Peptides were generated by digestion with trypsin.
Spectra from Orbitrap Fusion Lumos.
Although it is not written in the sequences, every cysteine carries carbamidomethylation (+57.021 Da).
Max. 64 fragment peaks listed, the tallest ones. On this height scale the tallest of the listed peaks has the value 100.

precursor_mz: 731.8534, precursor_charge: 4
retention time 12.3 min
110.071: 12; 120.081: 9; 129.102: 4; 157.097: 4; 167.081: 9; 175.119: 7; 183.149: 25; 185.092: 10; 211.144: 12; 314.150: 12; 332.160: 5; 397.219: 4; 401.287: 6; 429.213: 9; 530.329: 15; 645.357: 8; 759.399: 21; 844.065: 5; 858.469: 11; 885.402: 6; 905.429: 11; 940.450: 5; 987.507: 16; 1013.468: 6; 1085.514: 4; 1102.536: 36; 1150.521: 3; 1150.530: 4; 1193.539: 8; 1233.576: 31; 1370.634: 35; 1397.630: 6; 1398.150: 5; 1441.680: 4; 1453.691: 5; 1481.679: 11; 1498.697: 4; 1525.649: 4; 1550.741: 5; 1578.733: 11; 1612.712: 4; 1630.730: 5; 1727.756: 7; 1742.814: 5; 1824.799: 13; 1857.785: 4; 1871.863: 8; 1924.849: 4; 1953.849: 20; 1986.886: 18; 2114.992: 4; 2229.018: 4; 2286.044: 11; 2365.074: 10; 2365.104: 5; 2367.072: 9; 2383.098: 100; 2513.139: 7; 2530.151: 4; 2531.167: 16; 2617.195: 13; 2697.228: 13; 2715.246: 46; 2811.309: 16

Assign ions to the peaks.
110.071 = H immonium, 120.081 = F immonium, 157.097 = internal PS-CO, 167.081 = internal PS-H2O, 175.119 = y1, 183.149 = a2, 185.092 = internal PS, 211.144 = b2, 314.150 = internal PSF-H2O, 332.160 = internal PSF, 397.219 = internal PGNK, 401.287 = y3, 429.213 = internal PPSF, 530.329 = y4, 645.357 = y5, 759.399 = y6, 844.065 = y21^3+, 858.469 = y7, 905.429 = y23^3+, 987.507 = y8, 1085.514 = y9-NH3, 1102.536 = y9, 1233.576 = y10, 1370.634 = y11, 1397.630 = y24-NH3^2+, 1481.679 = y12-NH3, 1498.697 = y12, 1612.712 = y13-NH3, 1742.814 = y14, 1871.863 = y15, 1986.886 = y16, 2114.992 = y17, 2229.018 = y18, 2286.044 = y19, 2365.104 = y20-H2O, 2383.098 = y20, 2513.139 = y21-NH3, 2530.151 = y21, 2617.195 = y22, 2697.228 = y23-NH3, 2811.309 = y24

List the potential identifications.
LPPSFPGNKDELMQHMDEVNDELIR
Assignment confidence: very strong, 99%

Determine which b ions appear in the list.
b2.

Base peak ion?
mz=2383.098; ion=y20; description=the last 20 residues (PGNKDELMQHMDEVNDELIR), charge 1+

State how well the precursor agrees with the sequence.
Calculated m/z: 731.8534; error: 0.0 ppm.

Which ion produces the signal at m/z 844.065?
The ion observed at m/z 844.065 is y21^3+. It represents the last 21 residues (FPGNKDELMQHMDEVNDELIR), charge 3+.